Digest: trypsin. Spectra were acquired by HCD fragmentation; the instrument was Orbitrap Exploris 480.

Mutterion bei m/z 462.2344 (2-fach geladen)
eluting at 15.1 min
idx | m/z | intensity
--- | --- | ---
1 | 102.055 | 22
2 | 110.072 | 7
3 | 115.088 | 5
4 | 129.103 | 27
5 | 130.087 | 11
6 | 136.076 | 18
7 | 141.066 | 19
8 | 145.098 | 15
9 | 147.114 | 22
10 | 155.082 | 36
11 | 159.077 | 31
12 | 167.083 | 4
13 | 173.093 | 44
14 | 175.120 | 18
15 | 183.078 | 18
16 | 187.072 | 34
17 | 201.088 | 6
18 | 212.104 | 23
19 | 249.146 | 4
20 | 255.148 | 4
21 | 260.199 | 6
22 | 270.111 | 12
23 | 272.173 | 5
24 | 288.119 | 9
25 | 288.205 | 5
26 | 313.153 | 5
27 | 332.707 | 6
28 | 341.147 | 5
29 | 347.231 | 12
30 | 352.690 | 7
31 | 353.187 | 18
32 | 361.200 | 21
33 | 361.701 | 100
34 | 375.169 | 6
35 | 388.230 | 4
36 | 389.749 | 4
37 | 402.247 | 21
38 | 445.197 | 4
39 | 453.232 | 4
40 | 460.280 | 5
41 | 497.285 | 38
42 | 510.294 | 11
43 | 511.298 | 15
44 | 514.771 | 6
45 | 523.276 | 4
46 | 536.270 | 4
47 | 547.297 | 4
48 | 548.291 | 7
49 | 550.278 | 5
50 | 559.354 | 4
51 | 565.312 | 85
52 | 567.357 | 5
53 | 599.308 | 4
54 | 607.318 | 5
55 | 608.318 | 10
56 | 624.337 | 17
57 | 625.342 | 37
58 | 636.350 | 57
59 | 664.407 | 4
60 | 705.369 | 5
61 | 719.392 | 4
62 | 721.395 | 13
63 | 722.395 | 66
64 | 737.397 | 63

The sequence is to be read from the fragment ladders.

In neutral form, the 2+ precursor at m/z 462.2344 has a mass of 922.454 Da.

From the C-terminus, the y series, with water plus one proton (19.018) as its origin:
y1 175.120: +156.102 = R
y2 288.205: +113.085 = L/I
y3 402.247: +114.042 = N
y4 565.312: +163.065 = Y
y5 636.350: +71.038 = A
y6 737.397: +101.047 = T
Taking the last y ion from MH+ leaves 186.06 = maybe W, or A + D, or E + G; order not shown

b series, N-terminal residue first, counted from a proton (1.007):
b? 187.072: +186.065 = maybe W, or A + D, or E + G; order not shown
b? 288.119: +101.047 = T

These steps get as far as {186.065}TAYNLR, leaving the gaps open. Each L may be isoleucine.

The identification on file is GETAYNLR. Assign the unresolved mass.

GE accounts for the 186.065 gap (calc. 186.064).
Calculated mass 922.451 Da; observed 922.454 Da.

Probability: 0.99
What each peak is:
* 565.312 = y4
* 737.397 = y6
* 636.350 = y5
* 187.072 = b2
* 159.077 = a2
* 102.055 = imm E
* 402.247 = y3
* 175.120 = y1
* 136.076 = imm Y
* 270.111 = b3-18
* 288.119 = b3
* 548.291 = y4-17
* 288.205 = y2
* 341.147 = b4-18
* 453.232 = precursor-18^2+
* 719.392 = y6-18